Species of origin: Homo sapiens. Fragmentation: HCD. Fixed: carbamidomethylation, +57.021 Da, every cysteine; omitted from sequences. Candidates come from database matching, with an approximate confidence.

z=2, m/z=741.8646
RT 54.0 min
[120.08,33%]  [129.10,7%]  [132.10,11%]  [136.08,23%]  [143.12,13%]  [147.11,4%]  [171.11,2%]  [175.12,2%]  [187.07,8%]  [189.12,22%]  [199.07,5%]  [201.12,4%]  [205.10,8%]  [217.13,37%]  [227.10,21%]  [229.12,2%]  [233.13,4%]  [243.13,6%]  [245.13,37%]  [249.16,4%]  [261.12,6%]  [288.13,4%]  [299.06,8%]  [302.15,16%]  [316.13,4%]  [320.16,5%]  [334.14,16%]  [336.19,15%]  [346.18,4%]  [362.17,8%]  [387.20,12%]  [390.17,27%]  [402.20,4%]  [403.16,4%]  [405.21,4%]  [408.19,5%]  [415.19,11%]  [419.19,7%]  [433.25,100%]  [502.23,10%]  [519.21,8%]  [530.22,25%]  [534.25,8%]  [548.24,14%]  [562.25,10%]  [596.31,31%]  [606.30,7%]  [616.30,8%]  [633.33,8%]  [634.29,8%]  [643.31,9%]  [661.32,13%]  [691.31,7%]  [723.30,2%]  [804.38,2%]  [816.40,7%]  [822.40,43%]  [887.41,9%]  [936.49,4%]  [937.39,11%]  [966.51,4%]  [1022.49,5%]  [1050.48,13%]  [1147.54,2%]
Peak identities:
m/z 120.08: immonium F
m/z 132.10: y1
m/z 136.08: immonium Y
m/z 171.11: y2-H2O
m/z 187.07: b2
m/z 189.12: y2
m/z 201.12: internal DL-CO
m/z 205.10: internal GF
m/z 217.13: internal PF-CO
m/z 227.10: internal PE
m/z 229.12: internal DL
m/z 233.13: internal YP-CO
m/z 245.13: internal PF
m/z 261.12: internal YP
m/z 302.15: internal PFG
m/z 316.13: b3-H2O
m/z 334.14: b3
m/z 336.19: y3
m/z 362.17: internal FVD
m/z 390.17: internal PEY
m/z 408.19: internal YPF
m/z 419.19: internal GFVD
m/z 433.25: y4
m/z 530.22: b5-H2O
m/z 548.24: b5
m/z 596.31: y5
m/z 633.33: a6
m/z 634.29: internal PEYPF
m/z 643.31: b6-H2O
m/z 661.32: b6
m/z 691.31: internal PEYPFG
m/z 822.40: y7
m/z 887.41: b8
m/z 1022.49: a9
m/z 1050.48: b9
m/z 1147.54: b10
Leading candidate: EGFVDLPEYPFGL, probability 0.99
Molecular formula: C72H99N13O21